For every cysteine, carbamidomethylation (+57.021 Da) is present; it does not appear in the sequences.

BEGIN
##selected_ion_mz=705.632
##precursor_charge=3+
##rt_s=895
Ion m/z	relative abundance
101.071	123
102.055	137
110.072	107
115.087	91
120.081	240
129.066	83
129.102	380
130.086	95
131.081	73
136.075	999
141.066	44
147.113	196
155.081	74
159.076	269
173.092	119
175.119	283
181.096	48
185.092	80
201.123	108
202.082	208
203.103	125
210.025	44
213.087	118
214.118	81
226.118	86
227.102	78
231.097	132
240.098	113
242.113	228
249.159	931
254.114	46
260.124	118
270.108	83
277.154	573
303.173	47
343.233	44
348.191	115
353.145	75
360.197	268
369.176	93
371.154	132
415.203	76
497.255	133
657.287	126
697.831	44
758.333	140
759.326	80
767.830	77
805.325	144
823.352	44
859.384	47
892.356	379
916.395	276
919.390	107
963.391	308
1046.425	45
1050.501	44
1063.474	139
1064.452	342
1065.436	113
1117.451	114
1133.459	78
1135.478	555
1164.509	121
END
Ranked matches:
  TGTEQGM(ox)TETFGTTCHGAGR (prob. 0.99)
PTMs: oxidation on M7
Calculated mass: 2113.8793 Da
Protein match: RNA-splicing ligase RtcB homolog (RTCB, Q9Y3I0)
Residues whose order the peaks leave open: T1-G2, E4-E9, A18-G19
Fragment annotation: [(101.071, "imm. Q"), (102.055, "imm. E"), (110.072, "imm. H"), (120.081, "imm. F"), (131.081, "a2"), (141.066, "b2-H2O"), (159.076, "b2"), (175.119, "y1"), (242.113, "b3-H2O"), (260.124, "b3"), (303.173, "y3"), (360.197, "y4"), (371.154, "b4-H2O"), (497.255, "y5"), (657.287, "y6"), (758.333, "y7"), (859.384, "y8"), (916.395, "y9"), (919.390, "y17-H2O 2+"), (1063.474, "y10"), (1164.509, "y11")]

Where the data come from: Taxonomy: Homo sapiens. Post-mortem brain tissue from a person with dementia was separated by ultracentrifugation into soluble and aggregated (amyloidal plaque) protein fractions to profile their proteomes and protein deamidation. Tryptic peptides of each preparation were fractionated by ERLIC and each fraction analysed by LC-MS/MS. The sample: run type: fraction series; material: post-mortem brain tissue; clinical group: dementia; fraction: ERLIC fraction 07. How were the ions fragmented? By HCD.